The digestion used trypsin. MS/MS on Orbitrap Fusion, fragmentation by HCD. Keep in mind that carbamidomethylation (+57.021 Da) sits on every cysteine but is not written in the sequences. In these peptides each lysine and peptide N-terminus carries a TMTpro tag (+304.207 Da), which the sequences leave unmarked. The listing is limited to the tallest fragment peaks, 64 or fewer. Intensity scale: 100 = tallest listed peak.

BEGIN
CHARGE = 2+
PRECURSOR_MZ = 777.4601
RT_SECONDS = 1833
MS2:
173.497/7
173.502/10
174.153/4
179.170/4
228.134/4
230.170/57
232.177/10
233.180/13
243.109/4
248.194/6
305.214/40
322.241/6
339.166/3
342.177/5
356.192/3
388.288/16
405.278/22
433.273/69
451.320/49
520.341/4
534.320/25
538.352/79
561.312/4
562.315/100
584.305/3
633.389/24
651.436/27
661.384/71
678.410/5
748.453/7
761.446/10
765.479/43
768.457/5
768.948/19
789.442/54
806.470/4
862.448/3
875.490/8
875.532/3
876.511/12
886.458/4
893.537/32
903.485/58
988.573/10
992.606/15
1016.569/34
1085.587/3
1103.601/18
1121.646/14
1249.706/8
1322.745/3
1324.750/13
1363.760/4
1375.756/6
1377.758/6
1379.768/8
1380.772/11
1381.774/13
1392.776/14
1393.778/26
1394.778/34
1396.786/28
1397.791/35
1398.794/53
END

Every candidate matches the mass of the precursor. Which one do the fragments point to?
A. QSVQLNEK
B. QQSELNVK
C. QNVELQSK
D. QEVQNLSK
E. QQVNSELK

Chosen: D (QEVQNLSK). A count of matched b and y ions gives 4 for A, 4 for B, 6 for C, 14 for D and 4 for E.

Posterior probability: 99%
Fragment annotation: 562.315 b2 | 538.352 y2 | 661.384 b3 | 433.273 b1 | 903.485 b5 | 789.442 b4 | 451.320 y1 | 765.479 y4 | 305.214 cleaved tag | 1016.569 b6 | 893.537 y5 | 651.436 y3 | 534.320 a2 | 633.389 a3 | 405.278 a1 | 768.948 precursor-NH3^2 | 1103.601 b7 | 992.606 y6 | 1121.646 y7 | 876.511 y5-NH3 | 761.446 a4 | 988.573 a6 | 875.490 a5 | 748.453 y4-NH3 | 342.177 internal VQN | 768.457 precursor-H2O^2 | 243.109 internal QN | 520.341 y2-H2O | 228.134 internal VQ | 886.458 b5-NH3 | 875.532 y5-H2O | 1085.587 b7-H2O | 356.192 internal QNL